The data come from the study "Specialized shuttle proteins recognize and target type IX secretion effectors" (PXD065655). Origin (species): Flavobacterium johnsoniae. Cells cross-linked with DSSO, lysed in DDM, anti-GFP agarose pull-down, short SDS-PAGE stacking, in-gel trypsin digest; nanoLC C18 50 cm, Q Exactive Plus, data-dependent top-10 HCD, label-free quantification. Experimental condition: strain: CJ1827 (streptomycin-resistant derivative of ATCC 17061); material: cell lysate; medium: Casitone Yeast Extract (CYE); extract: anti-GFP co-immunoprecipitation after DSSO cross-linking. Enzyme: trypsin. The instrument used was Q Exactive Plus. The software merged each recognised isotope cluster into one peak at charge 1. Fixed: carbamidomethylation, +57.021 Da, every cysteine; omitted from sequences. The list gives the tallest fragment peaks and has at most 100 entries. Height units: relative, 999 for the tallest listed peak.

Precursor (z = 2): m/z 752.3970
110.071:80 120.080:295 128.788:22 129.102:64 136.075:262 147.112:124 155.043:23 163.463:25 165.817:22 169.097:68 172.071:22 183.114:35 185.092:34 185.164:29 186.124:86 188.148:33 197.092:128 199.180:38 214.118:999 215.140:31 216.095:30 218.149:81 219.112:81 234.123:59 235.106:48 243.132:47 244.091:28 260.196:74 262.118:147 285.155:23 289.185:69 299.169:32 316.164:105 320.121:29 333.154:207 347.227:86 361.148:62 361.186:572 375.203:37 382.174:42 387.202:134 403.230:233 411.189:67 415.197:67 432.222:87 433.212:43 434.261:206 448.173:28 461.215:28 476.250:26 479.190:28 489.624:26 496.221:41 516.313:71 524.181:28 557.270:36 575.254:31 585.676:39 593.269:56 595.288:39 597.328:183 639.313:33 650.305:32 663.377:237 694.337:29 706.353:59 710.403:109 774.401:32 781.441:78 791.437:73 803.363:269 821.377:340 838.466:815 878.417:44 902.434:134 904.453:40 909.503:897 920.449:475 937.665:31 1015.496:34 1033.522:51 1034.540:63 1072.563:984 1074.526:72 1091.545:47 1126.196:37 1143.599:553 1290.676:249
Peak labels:
147.112 y1 +K
260.196 y2 +I
347.227 y3 +S
434.261 y4 +S
597.328 y5 +Y
710.403 y6 +L
781.441 y7 +A
838.466 y8 +G
909.503 y9 +A
1072.563 y10 +Y
1143.599 y11 +A
1290.676 y12 +F
214.118 b2 +VN
361.186 b3 +F
432.222 b4 +A
595.288 b5 +Y
129.102 y1-H2O
197.092 b2-NH3
415.197 b4-NH3
186.124 a2
219.112 internal FA
234.123 internal NF-CO
235.106 internal AY
262.118 internal NF
333.154 internal NFA
382.174 internal FAY
496.221 internal NFAY
120.080 imm F
136.075 imm Y
Assignment: VNFAYAGALYSSIK (secure, 99%)
Modified residues: none | Bond coverage: 12 of 13 | Precursor neutral mass: 1502.779 Da | Order not fixed by the main ion series: V1-N2